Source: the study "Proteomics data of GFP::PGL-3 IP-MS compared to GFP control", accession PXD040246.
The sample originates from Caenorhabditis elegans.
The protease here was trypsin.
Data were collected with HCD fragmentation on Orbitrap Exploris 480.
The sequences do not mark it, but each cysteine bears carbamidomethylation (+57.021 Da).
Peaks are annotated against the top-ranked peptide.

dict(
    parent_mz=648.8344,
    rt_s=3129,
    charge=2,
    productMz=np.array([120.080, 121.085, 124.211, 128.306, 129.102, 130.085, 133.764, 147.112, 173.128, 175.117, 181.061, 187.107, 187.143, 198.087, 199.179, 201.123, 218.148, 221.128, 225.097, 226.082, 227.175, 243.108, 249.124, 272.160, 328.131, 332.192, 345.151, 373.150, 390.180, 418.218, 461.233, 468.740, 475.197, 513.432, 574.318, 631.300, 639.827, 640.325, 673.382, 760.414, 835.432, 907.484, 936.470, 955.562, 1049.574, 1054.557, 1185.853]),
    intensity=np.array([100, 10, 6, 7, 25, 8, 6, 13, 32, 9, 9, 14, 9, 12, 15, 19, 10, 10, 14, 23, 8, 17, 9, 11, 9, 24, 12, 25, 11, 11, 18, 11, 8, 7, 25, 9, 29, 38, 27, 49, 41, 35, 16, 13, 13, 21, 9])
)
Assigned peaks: y1 = 147.112, y2 = 218.148, y3 = 332.192, y4 = 461.233, y5 = 574.318, y6 = 673.382, y7 = 760.414, y8 = 907.484, y9 = 1054.557, b2 = 243.108, b3 = 390.180, y1-18 = 129.102, y1-17 = 130.085, y2-17 = 201.123, b2-18 = 225.097, b2-17 = 226.082, b3-17 = 373.150, parent-18^2 = 639.827, parent-17^2 = 640.325, SV internal = 187.107, imm F = 120.080, imm F 13C = 121.085
Likeliest peptide: QNFFSVLENAK (99%)
Modified residues: none
Molecular formula: C59H89N15O18
Precursor mass error: +2.5 ppm
Intensity explained: 65%
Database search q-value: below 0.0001
From protein: Movement protein (CELE_T23B3.1, P91492)
Protein's organism: Caenorhabditis elegans
Measured neutral mass: 1295.654 Da
Residues whose order the peaks leave open: Q1-N2